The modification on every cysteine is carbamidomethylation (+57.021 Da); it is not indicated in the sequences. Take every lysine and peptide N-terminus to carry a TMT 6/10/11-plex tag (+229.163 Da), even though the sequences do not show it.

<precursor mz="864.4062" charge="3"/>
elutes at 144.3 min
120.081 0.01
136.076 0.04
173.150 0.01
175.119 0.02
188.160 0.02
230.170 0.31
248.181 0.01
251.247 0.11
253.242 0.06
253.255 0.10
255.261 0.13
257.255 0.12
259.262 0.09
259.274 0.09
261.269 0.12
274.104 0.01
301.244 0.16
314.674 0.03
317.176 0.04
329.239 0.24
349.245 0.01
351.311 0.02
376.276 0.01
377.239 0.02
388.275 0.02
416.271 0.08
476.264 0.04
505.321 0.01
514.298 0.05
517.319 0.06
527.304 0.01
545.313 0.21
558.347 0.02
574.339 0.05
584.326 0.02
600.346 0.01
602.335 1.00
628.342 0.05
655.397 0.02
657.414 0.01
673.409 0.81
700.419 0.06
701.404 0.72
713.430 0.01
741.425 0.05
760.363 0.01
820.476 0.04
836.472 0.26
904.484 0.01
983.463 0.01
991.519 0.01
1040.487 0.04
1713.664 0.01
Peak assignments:
175.119 → y1 +R
476.264 → y4 +VAM
983.463 → y9
1040.487 → y10 +G
377.239 → b1 +F
514.298 → b2 +H
628.342 → b3 +N
314.674 → b3 2+
741.425 → b4 +L
904.484 → b5 +Y
991.519 → b6 +S
349.245 → a1
600.346 → a3
713.430 → a4
120.081 → immonium F
136.076 → immonium Y
230.170 → whole tag
Candidate: FHNLYSMENWGGATYDVAMR
Confidence: fairly confident, 90%
Modifications: only the fixed ones | Explained intensity: 14% | Cleavages seen: 10 of 19 | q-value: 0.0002 | From protein: Pyruvate carboxylase (MGAL_10B041924, A0A8B6G4G5) | Position in protein: 164-183 | Taxon: Mytilus galloprovincialis | Measured neutral mass: 2590.197 Da

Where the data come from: The sample is from Mytilus galloprovincialis. Conditions of this sample: material: oocytes; multiplexed conditions: seawater control, DMSO 1.5 M, ethylene glycol 1.5 M, each cryoprotectant with flash freezing or monitored slow freezing; fraction: 6. The protein sample was treated with trypsin for digestion. Data acquired on LTQ Orbitrap Elite.